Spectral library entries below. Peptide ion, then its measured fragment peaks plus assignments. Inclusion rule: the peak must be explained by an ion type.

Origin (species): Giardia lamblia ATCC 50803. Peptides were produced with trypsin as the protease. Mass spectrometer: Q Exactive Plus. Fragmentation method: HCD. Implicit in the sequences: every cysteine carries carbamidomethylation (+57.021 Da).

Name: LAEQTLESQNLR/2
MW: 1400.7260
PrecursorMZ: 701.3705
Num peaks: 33
101.071 30 Imm-Q
102.055 21 Imm-E
157.134 49 a2+
173.092 25 internal-AE-CO
175.119 49 y1+
185.128 79 b2+
187.144 12 internal-TL-CO
197.129 17 internal-TL-H2O
201.087 29 internal-AE
212.103 12 internal-QT-H2O
215.139 46 internal-TL
216.098 17 internal-SQ
228.134 23 internal-NL
230.113 22 internal-QT
240.098 22 internal-EQ-H2O
243.134 39 internal-LE
258.109 25 internal-EQ
286.179 11 a3+
288.203 14 y2+
314.171 31 b3+
329.148 12 internal-AEQ
345.139 13 internal-ESQ
402.247 15 y3+
458.225 11 internal-LESQ
530.304 15 y4+
535.783 21 y9-H2O++
617.336 85 y5+
728.367 11 y6-H2O+
746.379 100 y6+
859.463 72 y7+
960.511 84 y8+
1088.572 30 y9+
1217.615 21 y10+
Est. probability: 99%

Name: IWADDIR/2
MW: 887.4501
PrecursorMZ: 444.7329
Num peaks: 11
86.097 100 Imm-L/I
88.040 2 Imm-D
159.092 7 Imm-W
175.119 6 y1+
272.176 10 a2+
288.203 21 y2+
300.172 5 b2+
379.679 2 y6-NH3++
403.228 3 y3+
589.298 16 y5+
775.382 10 y6+
Est. probability: 99%

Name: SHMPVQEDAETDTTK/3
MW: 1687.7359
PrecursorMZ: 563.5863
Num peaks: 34
129.102 37 y1-H2O+
130.086 10 y1-NH3+
147.113 27 y1+
159.077 14 internal-DA-CO
169.134 11 internal-PV-CO
173.092 8 internal-AE-CO
187.071 10 internal-DA
197.128 8 internal-PV
201.086 12 internal-AE
225.098 44 b2+
227.066 10 internal-ED-H2O
245.076 11 internal-ED
248.161 17 y2+
258.108 12 internal-QE
325.188 7 internal-PVQ
328.168 9 internal-MPV
340.663 8 b6++
349.208 27 y3+
356.140 100 b3+
373.133 9 internal-QED
453.192 18 b4+
464.236 19 y4+
524.269 11 a5+
552.260 79 b5+
560.241 9 y10-H2O++
565.282 62 y5+
676.311 16 y6-H2O+
680.317 27 b6+
694.324 50 y6+
765.362 47 y7+
880.390 44 y8+
924.384 9 b8+
991.423 17 y9-H2O+
1009.432 41 y9+
Est. probability: 99%

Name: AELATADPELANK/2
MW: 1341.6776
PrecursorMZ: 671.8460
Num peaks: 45
102.055 5 Imm-E
129.102 7 y1-H2O+
147.113 5 y1+
157.134 8 internal-LA-CO
173.092 36 a2+
185.128 12 internal-LA
201.087 100 b2+
215.139 3 internal-EL-CO
227.102 8 internal-PE
243.132 3 internal-EL
244.128 4 y2-NH3+
261.156 13 y2+
286.176 10 a3+
288.118 5 internal-TAD
296.160 4 b3-H2O+
314.171 48 b3+
332.193 14 y3+
336.189 2 y6++
340.185 9 internal-PEL
342.129 2 internal-DPE
357.213 5 a4+
359.156 3 internal-ATAD
385.207 9 b4+
411.224 5 internal-PELA
428.249 2 y4-NH3+
445.277 10 y4+
468.245 6 b5-H2O+
470.740 3 y9-H2O++
486.258 3 b5+
506.259 6 y10-H2O++
525.266 3 internal-PELAN
539.287 3 b6-H2O+
562.800 7 y11-H2O++
574.321 2 y5+
653.358 3 y6-H2O+
654.347 5 y6-NH3+
751.362 2 b8-H2O+
769.371 3 b8+
786.399 22 y7+
857.436 24 y8+
958.483 40 y9+
1011.504 7 b10+
1029.521 28 y10+
1124.590 2 y11-H2O+
1142.606 8 y11+
Est. probability: 99%

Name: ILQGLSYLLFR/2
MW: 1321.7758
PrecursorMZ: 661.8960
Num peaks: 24
101.071 59 Imm-Q
120.081 51 Imm-F
136.076 31 Imm-Y
173.128 7 internal-LS-CO
175.119 27 y1+
186.087 7 internal-QG
199.180 100 a2+
201.123 7 internal-LS
227.174 30 b2+
242.149 17 internal-LQ
299.172 20 internal-LQG
322.186 22 y2+
355.235 5 b3+
412.255 5 b4+
435.269 20 y3+
539.807 40 y9-H2O++
548.353 22 y4+
711.417 21 y5+
798.449 60 y6+
911.532 25 y7+
968.555 95 y8+
1079.580 20 y9-NH3+
1096.613 67 y9+
1209.703 6 y10+
Est. probability: 99%